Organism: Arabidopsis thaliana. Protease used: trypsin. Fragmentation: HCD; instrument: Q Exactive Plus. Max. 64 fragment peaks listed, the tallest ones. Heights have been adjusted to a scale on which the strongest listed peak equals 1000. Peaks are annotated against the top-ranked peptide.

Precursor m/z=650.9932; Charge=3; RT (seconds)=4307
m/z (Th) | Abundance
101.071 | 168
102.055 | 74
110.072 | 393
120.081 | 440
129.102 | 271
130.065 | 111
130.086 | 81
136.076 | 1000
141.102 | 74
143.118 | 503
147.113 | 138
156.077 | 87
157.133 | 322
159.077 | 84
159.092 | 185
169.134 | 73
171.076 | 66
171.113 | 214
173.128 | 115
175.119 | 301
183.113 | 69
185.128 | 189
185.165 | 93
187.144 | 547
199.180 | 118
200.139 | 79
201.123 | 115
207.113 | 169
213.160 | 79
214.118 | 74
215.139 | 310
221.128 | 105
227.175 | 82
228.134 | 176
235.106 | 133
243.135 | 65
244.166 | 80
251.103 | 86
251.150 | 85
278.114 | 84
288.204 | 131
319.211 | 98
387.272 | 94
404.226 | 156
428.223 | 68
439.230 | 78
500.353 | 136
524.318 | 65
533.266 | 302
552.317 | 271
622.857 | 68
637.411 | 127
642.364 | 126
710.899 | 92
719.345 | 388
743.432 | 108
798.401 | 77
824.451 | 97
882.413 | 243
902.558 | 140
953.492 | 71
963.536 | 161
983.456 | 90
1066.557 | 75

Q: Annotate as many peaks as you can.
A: immonium E 102.055; immonium Y 136.076; a(2) 143.118; immonium W 159.092; b(2) 171.113; y(1) 175.119; a(3) 200.139; b(3) 228.134; y(4) 404.226; b(9)²⁺ 428.223; y(5) 533.266; y(6) 719.345; y(13)²⁺ 798.401; y(7) 882.413; y(8) 983.456

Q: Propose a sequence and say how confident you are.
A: GLGAGK(gg)AADLTYWESAAR
Probability correct: 99%

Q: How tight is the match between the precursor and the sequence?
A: The m/z should be 650.9938 in theory, so the error is -0.9 ppm.

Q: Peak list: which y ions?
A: y1, y4, y5, y6, y7, y8 and y13.

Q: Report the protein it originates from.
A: UDP-glucose 6-dehydrogenase 1 (UGD1, Q9FZE1), residues 94 to 111 (not unique: other genes encoding it, 4).

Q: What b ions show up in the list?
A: b2, b3 and b9.